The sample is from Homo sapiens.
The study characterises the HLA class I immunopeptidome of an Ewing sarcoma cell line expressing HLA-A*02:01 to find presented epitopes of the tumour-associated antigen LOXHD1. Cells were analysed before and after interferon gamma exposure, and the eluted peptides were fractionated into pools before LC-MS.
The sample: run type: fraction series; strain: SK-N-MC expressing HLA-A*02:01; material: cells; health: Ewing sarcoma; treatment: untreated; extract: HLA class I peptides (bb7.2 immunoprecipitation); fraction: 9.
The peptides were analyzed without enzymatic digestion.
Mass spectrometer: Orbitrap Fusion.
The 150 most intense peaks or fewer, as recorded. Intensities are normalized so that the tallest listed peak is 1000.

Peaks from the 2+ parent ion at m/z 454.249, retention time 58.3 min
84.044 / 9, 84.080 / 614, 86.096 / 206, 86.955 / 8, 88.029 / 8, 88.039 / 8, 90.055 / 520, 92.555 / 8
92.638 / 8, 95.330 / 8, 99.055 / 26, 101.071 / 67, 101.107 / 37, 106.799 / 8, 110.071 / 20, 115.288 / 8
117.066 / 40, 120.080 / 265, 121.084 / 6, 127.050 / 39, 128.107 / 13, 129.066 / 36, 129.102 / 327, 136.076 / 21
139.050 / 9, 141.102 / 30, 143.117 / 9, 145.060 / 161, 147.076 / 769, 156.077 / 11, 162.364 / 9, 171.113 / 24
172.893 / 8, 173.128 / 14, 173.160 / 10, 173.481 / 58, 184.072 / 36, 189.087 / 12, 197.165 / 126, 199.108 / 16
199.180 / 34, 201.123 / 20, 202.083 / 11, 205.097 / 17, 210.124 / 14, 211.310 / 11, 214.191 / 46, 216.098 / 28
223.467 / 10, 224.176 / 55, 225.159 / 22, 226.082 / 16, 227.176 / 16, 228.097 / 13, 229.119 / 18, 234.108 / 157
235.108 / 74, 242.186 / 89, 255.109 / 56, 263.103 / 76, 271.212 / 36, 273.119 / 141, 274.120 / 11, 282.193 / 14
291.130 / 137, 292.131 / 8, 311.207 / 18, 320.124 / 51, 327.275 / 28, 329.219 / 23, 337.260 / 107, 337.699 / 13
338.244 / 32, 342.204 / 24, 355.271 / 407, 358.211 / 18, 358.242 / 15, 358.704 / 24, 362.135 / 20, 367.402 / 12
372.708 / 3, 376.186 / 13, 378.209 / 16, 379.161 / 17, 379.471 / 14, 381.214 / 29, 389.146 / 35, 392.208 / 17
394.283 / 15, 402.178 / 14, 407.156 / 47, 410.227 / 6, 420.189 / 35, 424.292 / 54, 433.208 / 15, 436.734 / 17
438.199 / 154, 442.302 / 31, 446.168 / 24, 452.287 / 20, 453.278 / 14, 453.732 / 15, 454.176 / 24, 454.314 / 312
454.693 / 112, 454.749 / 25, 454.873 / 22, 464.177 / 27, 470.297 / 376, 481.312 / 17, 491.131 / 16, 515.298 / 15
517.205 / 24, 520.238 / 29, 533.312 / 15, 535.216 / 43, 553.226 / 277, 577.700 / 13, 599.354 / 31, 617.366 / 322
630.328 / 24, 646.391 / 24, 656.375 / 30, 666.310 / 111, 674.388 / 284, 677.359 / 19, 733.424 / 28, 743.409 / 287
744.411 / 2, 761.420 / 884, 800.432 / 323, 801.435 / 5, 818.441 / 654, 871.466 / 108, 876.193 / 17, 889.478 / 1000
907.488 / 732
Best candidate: KLIDFGSGA
Probability correct: 99%
Next best: -
Calculated mass: 906.4811 Da
Cleavages seen: 7 of 8
Measured neutral mass: 906.483 Da
Order not shown by the fragments: K1-L2
Interpreted peaks: 84.08 imm. K-NH3 | 86.10 imm. L/I | 88.04 imm. D | 90.06 y1 | 101.11 a1 | 117.07 int GS-CO | 120.08 imm. F | 121.08 imm. F iso1 | 127.05 int GS-H2O | 129.07 y2-H2O | 145.06 int GS | 147.08 y2 | 184.07 int GSG-H2O | 199.18 int LI-CO | 201.12 int ID-CO | 202.08 int GSG | 205.10 int FG | 214.19 a2 | 216.10 y3-H2O | 224.18 b2-H2O | 225.16 b2-NH3 | 227.18 int LI | 229.12 int ID | 234.11 y3 | 235.11 int DF-CO | 242.19 b2 | 263.10 int DF | 273.12 y4-H2O | 274.12 int FGS-H2O | 291.13 y4 | 292.13 int FGS | 320.12 int DFG | 327.28 a3 | 337.26 b3-H2O | 337.70 b6^2+ | 338.24 b3-NH3 | 342.20 int LID | 355.27 b3 | 376.19 int IDF | 381.21 b7^2+ | 407.16 int DFGS | 420.19 y5-H2O | 433.21 int IDFG | 438.20 y5 | 442.30 a4 | 452.29 b4-H2O | 470.30 b4 | 535.22 y6-H2O | 553.23 y6 | 599.35 b5-H2O | 617.37 b5 | 646.39 a6 | 656.38 b6-H2O | 666.31 y7 | 674.39 b6 | 733.42 a7 | 743.41 b7-H2O | 744.41 b7-H2O iso1 | 761.42 b7 | 800.43 b8-H2O | 801.44 b8-H2O iso1 | 818.44 b8 | 907.49 p